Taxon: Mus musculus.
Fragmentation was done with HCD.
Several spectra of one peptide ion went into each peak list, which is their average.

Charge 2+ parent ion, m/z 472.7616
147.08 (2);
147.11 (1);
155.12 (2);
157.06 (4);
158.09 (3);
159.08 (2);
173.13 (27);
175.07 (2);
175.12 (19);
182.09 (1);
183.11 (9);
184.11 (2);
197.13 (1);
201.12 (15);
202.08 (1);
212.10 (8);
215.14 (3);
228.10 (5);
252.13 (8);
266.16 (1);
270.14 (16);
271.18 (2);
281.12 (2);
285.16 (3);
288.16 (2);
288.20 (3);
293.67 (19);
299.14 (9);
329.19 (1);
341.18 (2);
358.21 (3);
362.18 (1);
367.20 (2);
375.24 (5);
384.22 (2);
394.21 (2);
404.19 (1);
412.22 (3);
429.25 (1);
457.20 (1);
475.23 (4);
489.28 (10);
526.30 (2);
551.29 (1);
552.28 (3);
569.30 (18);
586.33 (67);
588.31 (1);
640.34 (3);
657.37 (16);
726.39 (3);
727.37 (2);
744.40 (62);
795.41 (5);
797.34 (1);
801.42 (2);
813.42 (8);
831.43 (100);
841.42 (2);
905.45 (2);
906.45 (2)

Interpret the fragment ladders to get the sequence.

Precursor at m/z 472.7616 and 2+, hence neutral mass 943.509 Da.

y series, C-terminal end first, starting from the mass of water plus a proton (19.018):
y1 175.12: +156.10 = R
y2 288.20: +113.08 = L/I
y3 375.24: +87.04 = S
y4 489.28: +114.04 = N
y5 586.33: +97.05 = P
y6 657.37: +71.04 = A
y7 744.40: +87.03 = S
y8 831.43: +87.03 = S
Final y -> MH+: 113.09 = L/I

b ladder from the N-terminus, baseline proton = 1.007:
b2 201.12: +200.11 = a gap consistent with L/I + S, or T + V
b3 288.16: +87.04 = S

Matched peptide: ISSAPNSLR. Calculated mass: 943.509 Da. The ladders do not distinguish L from I.

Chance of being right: 99%
Assigned peaks:
175.12	y1
288.20	y2
375.24	y3
489.28	y4
586.33	y5
293.67	y5++
657.37	y6
329.19	y6++
744.40	y7
831.43	y8
201.12	b2
288.16	b3
158.09	y1-NH3
271.18	y2-NH3
358.21	y3-NH3
569.30	y5-NH3
285.16	y5-NH3++
640.34	y6-NH3
726.39	y7-H2O
727.37	y7-NH3
813.42	y8-H2O
183.11	b2-H2O
270.14	b3-H2O
341.18	b4-H2O
552.28	b6-H2O
173.13	a2
147.08	int. SS-CO
157.06	int. SS-H2O
159.08	int. SA
175.07	int. SS
184.11	int. PN-CO
202.08	int. NS
212.10	int. PN
281.12	int. PNS-H2O
299.14	int. PNS
412.22	int. PNSL